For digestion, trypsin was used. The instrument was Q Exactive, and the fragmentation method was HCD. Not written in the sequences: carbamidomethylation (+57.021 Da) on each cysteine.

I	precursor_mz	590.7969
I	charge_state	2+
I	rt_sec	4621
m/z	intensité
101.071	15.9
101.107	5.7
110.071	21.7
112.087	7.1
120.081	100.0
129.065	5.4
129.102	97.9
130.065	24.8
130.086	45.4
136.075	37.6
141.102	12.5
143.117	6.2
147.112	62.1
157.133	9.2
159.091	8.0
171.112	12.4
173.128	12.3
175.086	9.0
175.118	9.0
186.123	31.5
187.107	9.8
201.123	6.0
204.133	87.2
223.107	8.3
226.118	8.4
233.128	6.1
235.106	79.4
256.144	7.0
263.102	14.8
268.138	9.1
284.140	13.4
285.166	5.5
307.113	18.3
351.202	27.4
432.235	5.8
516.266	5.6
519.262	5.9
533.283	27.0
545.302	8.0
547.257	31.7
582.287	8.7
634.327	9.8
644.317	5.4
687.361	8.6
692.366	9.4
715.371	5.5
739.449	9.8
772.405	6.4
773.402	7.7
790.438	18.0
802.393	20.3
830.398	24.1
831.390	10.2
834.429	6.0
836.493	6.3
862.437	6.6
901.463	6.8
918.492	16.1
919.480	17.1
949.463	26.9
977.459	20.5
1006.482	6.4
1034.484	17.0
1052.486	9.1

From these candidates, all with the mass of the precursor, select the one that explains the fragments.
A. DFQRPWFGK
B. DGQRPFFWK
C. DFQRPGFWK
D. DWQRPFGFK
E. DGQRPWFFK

A fits best.

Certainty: 0.99
Explained peaks: Q immonium 101.071 | K immonium 101.107 | R-NH3 immonium 112.087 | F immonium 120.081 | y1-H2O 129.102 | y1-NH3 130.086 | y1 147.112 | W immonium 159.091 | y2-H2O 186.123 | y2-NH3 187.107 | y2 204.133 | a2 235.106 | PW-CO internal 256.144 | b2 263.102 | PW internal 284.140 | QR internal 285.166 | y3 351.202 | FQR internal 432.235 | a4 519.262 | y8 2+ 533.283 | b4 547.257 | parent-NH3 2+ 582.287 | y5 634.327 | b5 644.317 | y6-NH3 773.402 | y6 790.438 | a6 802.393 | b6 830.398 | y7-NH3 901.463 | y7 918.492 | a7 949.463 | b7 977.459 | a8 1006.482 | b8 1034.484